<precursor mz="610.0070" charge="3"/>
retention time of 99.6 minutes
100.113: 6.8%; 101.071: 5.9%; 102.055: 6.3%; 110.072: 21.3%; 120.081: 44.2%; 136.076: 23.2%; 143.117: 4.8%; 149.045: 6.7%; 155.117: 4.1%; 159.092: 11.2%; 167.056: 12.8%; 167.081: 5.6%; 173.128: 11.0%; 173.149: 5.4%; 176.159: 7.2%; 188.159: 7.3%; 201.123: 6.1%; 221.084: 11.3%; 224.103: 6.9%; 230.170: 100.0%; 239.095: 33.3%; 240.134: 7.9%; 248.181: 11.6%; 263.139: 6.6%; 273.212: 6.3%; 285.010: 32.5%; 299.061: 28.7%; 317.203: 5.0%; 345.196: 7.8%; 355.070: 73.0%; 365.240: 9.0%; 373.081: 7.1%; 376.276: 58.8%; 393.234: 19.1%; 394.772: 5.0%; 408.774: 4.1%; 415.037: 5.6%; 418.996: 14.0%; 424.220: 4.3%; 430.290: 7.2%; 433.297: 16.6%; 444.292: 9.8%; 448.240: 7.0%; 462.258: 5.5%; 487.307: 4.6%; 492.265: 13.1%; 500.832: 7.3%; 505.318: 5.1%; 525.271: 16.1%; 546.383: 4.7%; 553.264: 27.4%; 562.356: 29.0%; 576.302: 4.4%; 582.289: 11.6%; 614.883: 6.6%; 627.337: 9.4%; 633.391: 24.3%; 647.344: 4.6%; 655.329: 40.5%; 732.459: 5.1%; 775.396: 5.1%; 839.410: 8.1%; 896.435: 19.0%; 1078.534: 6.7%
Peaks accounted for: 376.276 y1 +K(tmt), 562.356 y2 +W, 633.391 y3 +A, 317.203 y3++, 732.459 y4 +V, 345.196 b1 +(tmt)-D, 492.265 b2 +F, 655.329 b3 +Y, 839.410 b5 +PS, 896.435 b6 +G, 1078.534 b8-H2O, 627.337 a3, 120.081 immonium F, 136.076 immonium Y, 159.092 immonium W, 230.170 tag ion
Plausible peptides:
1. (tmt)-DFYPSGVTVAWK(tmt) | 0.99
Monoisotopic mass: 1826.9973 Da
Error: +1.0 ppm
Share of listed intensity explained: 43%
Cleavages seen: 9 of 11
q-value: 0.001
Measured neutral mass: 1826.999 Da
Termini: one end was not made by the enzyme
Stretches of unproven order: P4-S5, V7-T8

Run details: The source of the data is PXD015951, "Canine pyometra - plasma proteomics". Origin (species): Canis lupus familiaris. Digest: trypsin. MS used: Q Exactive Plus.